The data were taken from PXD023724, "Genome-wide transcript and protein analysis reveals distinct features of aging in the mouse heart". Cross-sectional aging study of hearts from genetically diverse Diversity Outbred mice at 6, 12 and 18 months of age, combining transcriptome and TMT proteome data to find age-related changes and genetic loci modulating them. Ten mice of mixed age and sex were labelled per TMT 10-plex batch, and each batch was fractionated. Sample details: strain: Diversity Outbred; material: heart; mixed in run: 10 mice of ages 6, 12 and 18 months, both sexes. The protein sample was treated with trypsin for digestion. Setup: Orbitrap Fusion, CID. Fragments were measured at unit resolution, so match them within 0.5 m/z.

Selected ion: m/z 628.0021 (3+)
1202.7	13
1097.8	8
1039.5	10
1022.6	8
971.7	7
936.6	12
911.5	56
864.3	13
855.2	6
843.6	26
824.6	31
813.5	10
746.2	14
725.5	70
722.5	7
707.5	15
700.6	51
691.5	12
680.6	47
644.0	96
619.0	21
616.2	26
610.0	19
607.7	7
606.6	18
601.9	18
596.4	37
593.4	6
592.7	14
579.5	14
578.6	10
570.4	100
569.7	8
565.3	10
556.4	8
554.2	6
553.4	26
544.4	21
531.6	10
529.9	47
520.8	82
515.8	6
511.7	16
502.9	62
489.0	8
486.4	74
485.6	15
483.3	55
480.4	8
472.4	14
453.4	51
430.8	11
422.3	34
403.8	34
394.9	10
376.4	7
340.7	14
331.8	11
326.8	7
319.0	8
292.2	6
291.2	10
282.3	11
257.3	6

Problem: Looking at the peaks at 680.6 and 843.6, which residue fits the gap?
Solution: Measured gap 163.0 versus residue mass 163.1: a match to tyrosine (Y).

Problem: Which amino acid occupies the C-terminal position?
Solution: Histidine [H].

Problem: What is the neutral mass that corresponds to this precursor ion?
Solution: 1880.984 Da, the result of (m/z minus 1.00728) times 3.

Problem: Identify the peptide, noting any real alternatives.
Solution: [TMT6plex]-LHTVYQSVELPETH (confident)

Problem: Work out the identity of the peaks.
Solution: b9^2 644.0; b6^2 486.4; y6 725.5; y8 911.5; y4 483.3; b10^2 700.6; b4 680.6; b7^2 529.9; y5 596.4; b5^2 422.3; y7 824.6; b5 843.6; a3 553.4; y10^2 601.9; y6-H2O 707.5; b8^2 579.5; b13^2 864.3; y10 1202.7; b10-H2O^2 691.5; b3^2 291.2; b12^2 813.5; y9 1039.5; b2 480.4; y9-NH3 1022.6; b6 971.7; b13-H2O^2 855.2; y2 257.3

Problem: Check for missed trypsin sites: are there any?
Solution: Zero.

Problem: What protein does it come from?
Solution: Short-chain specific acyl-CoA dehydrogenase, mitochondrial (Acads, Q07417), residues 25 to 38.